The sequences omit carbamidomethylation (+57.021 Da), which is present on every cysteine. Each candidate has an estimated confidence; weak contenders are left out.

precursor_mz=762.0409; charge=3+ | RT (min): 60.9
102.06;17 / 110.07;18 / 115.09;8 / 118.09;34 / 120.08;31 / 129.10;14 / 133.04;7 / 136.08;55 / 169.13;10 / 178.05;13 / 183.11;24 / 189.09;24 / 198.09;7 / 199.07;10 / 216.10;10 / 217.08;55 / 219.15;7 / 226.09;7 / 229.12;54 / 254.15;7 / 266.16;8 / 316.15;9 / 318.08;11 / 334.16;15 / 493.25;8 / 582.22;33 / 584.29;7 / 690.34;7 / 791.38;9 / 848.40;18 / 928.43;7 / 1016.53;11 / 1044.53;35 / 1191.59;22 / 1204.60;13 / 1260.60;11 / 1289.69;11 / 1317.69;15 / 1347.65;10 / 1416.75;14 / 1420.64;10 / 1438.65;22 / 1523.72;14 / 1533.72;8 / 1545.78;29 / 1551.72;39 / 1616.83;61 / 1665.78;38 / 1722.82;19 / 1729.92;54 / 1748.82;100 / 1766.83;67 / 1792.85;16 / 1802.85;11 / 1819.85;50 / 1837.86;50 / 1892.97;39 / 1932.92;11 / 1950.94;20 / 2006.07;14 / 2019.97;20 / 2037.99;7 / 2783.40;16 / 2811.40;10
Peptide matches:
* HKFYNTGPVFSCLNTALSEV (99%)
PTMs: only the fixed ones | Molecular formula: C103H154N26O31S | Calculated mass: 2283.0994 Da | Precursor error: +0.6 ppm | Bonds covered: 14 of 19 | Protein match: Urocortin-3 (Ucn3, Q924A4) | Residues: 24-43 | Protein's organism: Mus musculus
What each peak is:
| m/z | ion |
|---|---|
| 102.06 | E immonium |
| 110.07 | H immonium |
| 118.09 | y(1) |
| 120.08 | F immonium |
| 133.04 | C(cam) immonium |
| 136.08 | Y immonium |
| 189.09 | internal SE-28 |
| 198.09 | internal NT-18 |
| 199.07 | internal SE-18 |
| 216.10 | internal NT |
| 217.08 | internal SE |
| 229.12 | y(2)-18 |
| 254.15 | internal GPV |
| 266.16 | b(2) |
| 316.15 | y(3)-18 |
| 334.16 | y(3) |
| 690.34 | b(5) |
| 791.38 | b(6) |
| 848.40 | b(7) |
| 928.43 | b(8)-17 |
| 1016.53 | a(9) |
| 1044.53 | b(9) |
| 1191.59 | b(10) |
| 1260.60 | b(11)-18 |
| 1420.64 | b(12)-18 |
| 1438.65 | b(12) |
| 1533.72 | b(13)-18 |
| 1551.72 | b(13) |
| 1665.78 | b(14) |
| 1748.82 | b(15)-18 |
| 1766.83 | b(15) |
| 1819.85 | b(16)-18 |
| 1837.86 | b(16) |
| 1932.92 | b(17)-18 |
| 1950.94 | b(17) |
| 2019.97 | b(18)-18 |
| 2037.99 | b(18) |

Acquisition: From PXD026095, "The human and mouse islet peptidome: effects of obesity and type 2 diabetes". The study's record names Homo sapiens and Mus musculus. No protease was added before measurement. Instrument of acquisition: Q Exactive.